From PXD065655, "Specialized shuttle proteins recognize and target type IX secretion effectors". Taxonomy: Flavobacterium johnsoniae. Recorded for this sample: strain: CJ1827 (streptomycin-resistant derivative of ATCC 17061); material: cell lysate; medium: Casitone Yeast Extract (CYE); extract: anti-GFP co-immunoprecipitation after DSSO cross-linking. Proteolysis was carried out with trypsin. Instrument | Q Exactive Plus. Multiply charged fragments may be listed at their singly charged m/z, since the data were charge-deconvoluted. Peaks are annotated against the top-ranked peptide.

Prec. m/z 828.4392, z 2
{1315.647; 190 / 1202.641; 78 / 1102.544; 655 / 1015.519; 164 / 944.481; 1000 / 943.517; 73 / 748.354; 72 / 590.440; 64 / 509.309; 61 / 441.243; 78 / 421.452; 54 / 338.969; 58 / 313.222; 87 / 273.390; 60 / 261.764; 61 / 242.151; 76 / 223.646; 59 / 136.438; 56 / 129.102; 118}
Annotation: y8 at 748.354 | y10 +PV at 944.481 | y11 +A at 1015.519 | y12 +S at 1102.544 | y14 +NV at 1315.647 | b3 +IAG at 242.151
Sequences that fit:
1) IAGVNVSAPVTGPSGSSR | 0.90
Elemental formula: C69H118N22O25
Share of listed intensity explained: 70%
Backbone bonds with an ion: 6 of 17
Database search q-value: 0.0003
Neutral mass: 1654.864 Da
Residues the ladder does not order: I1-G3, N5-V6, P9-V10, T11-R18